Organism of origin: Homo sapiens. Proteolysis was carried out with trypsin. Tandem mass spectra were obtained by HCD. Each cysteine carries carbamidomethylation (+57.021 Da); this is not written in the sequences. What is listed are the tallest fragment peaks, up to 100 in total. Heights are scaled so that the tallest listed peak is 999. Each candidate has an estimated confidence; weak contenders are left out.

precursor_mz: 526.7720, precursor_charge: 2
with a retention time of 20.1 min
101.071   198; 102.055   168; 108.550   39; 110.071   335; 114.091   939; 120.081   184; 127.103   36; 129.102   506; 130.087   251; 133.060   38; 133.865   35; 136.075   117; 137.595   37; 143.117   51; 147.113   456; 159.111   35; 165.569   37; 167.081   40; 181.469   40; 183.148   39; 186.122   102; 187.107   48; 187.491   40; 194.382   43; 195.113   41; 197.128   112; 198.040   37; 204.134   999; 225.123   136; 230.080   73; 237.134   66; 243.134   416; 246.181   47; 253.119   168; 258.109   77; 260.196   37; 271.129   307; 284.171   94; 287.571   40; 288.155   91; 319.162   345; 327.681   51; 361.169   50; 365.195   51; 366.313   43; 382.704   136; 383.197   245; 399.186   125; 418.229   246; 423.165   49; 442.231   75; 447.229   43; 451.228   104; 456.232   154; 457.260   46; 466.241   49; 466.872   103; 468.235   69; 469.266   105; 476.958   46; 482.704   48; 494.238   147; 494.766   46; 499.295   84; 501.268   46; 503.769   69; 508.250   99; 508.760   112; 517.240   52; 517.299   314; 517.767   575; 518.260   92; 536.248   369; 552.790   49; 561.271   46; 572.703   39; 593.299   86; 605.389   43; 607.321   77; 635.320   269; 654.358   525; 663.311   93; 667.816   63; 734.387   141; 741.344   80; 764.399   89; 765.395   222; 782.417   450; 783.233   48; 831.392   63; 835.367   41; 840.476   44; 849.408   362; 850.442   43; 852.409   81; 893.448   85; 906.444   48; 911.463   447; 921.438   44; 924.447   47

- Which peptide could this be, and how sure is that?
  [Acetyl]-VEQHVVDGK
Confidence in the match: 0.99
Close rivals: none

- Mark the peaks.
  Q immonium	101.071
E immonium	102.055
H immonium	110.071
a1	114.091
y1-18	129.102
y1-17	130.087
y1	147.113
y2-18	186.122
y2-17	187.107
y2	204.134
int(HV)	237.134
a2	243.134
b2-18	253.119
int(EQ)	258.109
b2	271.129
y3	319.162
y6^2	327.681
int(QHV)	365.195
y7-18^2	382.704
y7-17^2	383.197
b3	399.186
y4	418.229
y8-18^2	447.229
int(HVVD)	451.228
y8^2	456.232
int(EQHV)	494.238
y5-18	499.295
a4	508.250
y5	517.299
precursor-18^2	517.767
precursor-17^2	518.260
b4	536.248
a5	607.321
b5	635.320
y6	654.358
b6	734.387
y7-18	764.399
y7-17	765.395
y7	782.417
b7-18	831.392
b7	849.408
y8-18	893.448
b8	906.444
y8	911.463